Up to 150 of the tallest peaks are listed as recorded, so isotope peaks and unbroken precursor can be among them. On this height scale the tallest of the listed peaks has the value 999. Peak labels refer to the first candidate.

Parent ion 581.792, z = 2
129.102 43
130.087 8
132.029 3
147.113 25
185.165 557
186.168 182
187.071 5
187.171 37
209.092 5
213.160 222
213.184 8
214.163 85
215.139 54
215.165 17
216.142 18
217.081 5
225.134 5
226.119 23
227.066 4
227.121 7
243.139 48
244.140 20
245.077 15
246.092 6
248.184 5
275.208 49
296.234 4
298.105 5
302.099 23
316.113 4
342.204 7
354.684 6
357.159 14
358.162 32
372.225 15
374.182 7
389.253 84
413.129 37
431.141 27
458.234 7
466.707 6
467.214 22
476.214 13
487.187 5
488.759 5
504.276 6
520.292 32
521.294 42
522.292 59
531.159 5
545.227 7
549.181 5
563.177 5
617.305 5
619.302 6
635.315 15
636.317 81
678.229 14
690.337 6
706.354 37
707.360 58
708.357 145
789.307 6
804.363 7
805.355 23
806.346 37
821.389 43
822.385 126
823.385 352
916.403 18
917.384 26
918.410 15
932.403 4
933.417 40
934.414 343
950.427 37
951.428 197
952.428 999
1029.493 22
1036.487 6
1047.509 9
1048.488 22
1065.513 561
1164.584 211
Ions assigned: 129.102 [y1-H2O], 130.087 [y1-NH3], 147.113 [y1], 185.165 [a2], 186.168 [a2 isotope], 187.171 [a2 2nd isotope], 213.160 [b2], 214.163 [b2 isotope], 215.165 [b2 2nd isotope], 275.208 [y2], 298.105 [int(EDA-H2O)], 302.099 [int(DAD)], 316.113 [int(EDA)], 342.204 [b3], 358.162 [int(LED)], 372.225 [y3-NH3], 389.253 [y3], 431.141 [int(EDAD)], 466.707 [y8-H2O++], 520.292 [y4], 617.305 [y5-H2O], 635.315 [y5], 706.354 [y6], 804.363 [y7-NH3], 821.389 [y7], 950.427 [y8]
Best match: VLEDADMNKK
How sure: very strong
Chemical formula: C48H83N13O18S
Theoretical neutral mass: 1161.5700 Da
Share of listed intensity explained: 30%
Backbone bonds with an ion: 8 of 9

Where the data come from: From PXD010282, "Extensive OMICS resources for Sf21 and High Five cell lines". Species listed for the study: Spodoptera frugiperda and Trichoplusia ni. Sample conditions: strain: High Five; material: cells; extract: tryptic peptides, high pH reversed-phase prefractionated; method: MaxQuant Andromeda peak list, HCD FTMS. Cleavage enzyme: trypsin. Charge deconvolution was applied to those fragments whose charge was readable.